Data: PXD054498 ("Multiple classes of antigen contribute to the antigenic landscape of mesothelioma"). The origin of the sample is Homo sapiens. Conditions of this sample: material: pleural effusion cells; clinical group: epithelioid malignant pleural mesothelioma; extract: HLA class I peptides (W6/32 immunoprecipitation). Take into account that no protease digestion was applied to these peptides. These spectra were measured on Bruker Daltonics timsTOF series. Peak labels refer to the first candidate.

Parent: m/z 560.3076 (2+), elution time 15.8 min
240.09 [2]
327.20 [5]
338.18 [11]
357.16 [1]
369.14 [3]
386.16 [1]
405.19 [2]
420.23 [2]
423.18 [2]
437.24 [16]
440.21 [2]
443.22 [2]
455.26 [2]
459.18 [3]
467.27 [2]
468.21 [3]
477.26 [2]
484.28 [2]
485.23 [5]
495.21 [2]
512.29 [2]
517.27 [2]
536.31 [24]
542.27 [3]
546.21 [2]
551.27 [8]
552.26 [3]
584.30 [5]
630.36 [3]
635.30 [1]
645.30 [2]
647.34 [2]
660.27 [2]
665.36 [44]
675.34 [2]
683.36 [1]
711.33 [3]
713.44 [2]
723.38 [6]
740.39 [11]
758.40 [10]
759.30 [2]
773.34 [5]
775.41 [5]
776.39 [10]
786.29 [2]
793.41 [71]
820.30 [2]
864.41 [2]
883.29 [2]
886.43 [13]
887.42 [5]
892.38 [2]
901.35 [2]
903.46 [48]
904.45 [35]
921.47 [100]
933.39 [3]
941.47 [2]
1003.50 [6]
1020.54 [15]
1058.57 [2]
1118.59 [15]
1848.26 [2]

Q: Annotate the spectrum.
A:
y2 +RY	338.18
y3 +V	437.24
y4 +V	536.31
y5 +E	665.36
y6 +Q	793.41
y7 +Q	921.47
y8 +V	1020.54
b3 +VVQ	327.20
b4 +Q	455.26
b5 +E	584.30
b6 +V	683.36
y5-H2O	647.34
y6-H2O	775.41
y6-NH3	776.39
y7-H2O	903.46
y7-NH3	904.45
internal QQE	386.16
internal EVVR	484.28
internal VQQE	485.23

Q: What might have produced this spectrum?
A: VVQQEVVRY
Posterior probability: 99%